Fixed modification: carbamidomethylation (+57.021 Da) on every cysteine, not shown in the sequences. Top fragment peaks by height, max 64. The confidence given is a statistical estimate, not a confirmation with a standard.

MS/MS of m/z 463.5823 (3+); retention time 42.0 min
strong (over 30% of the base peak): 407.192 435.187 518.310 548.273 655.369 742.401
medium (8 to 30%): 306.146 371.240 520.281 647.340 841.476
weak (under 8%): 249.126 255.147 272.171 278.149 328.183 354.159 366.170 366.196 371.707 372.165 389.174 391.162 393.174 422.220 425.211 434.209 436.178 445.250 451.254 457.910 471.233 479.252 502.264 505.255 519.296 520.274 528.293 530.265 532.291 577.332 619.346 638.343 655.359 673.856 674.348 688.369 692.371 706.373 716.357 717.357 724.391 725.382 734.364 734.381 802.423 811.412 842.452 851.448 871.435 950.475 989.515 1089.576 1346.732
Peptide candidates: unknown

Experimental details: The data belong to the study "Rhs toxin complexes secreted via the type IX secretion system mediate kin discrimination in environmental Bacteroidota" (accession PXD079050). Organism of origin: Chryseobacterium nematophagum. Sample details: material: culture supernatant (secreted proteins); genotype: wild type; time: overnight culture; extract: TCA precipitation. Digested with trypsin. The data come from timsTOF HT.